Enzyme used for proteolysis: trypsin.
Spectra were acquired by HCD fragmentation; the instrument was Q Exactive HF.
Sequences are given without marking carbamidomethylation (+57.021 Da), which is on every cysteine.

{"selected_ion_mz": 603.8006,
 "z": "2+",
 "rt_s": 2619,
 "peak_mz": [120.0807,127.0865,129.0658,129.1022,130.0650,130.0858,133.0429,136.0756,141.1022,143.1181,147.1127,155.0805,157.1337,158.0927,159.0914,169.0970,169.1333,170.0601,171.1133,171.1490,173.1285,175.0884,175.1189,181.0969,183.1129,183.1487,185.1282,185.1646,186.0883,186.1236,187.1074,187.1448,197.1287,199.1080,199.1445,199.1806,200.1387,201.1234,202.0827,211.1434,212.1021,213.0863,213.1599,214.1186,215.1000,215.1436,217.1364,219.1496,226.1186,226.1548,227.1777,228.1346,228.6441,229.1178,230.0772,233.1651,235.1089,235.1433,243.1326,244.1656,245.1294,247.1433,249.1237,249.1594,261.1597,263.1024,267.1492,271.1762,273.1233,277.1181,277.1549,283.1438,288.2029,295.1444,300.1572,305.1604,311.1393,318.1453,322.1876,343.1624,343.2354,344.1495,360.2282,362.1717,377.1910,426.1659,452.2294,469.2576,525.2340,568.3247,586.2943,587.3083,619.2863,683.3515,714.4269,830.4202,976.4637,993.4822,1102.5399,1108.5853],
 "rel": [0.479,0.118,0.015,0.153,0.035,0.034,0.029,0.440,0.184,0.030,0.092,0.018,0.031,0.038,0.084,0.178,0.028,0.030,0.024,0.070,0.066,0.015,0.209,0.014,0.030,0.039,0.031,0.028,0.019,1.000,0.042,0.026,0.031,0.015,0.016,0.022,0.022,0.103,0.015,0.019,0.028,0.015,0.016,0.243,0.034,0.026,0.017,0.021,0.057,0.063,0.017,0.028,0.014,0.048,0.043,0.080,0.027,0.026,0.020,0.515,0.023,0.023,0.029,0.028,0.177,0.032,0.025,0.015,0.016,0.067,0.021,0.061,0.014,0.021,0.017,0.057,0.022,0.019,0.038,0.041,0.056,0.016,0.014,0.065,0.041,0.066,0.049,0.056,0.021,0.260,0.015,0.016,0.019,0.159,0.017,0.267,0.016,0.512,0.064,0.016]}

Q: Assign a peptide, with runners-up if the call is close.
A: NVYFDVFFR
Match confidence: confident, 99%

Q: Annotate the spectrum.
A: y(1) +R (175.1189) | y(2) +F (322.1876) | y(3) +F (469.2576) | y(4) +V (568.3247) | y(5) +D (683.3515) | y(6) +F (830.4202) | y(7) +Y (993.4822) | b(2) +NV (214.1186) | y(1)-NH3 (158.0927) | y(2)-NH3 (305.1604) | y(3)-NH3 (452.2294) | y(7)-NH3 (976.4637) | a(2) (186.1236) | int(VF-CO) (219.1496) | int(FD-CO) (235.1089) | int(VF) (247.1433) | int(FD) (263.1024) | int(FF-CO) (267.1492) | int(YF-CO) (283.1438) | int(FF) (295.1444) | int(YF) (311.1393) | int(FDV) (362.1717) | int(YFD) (426.1659) | int(VYFD) (525.2340) | imm(F) (120.0807) | imm(Y) (136.0756)

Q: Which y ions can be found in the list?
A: y1, y2, y3, y4, y5, y6 and y7.

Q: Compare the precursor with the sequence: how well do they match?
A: Calc. m/z 603.8007, error -0.2 ppm.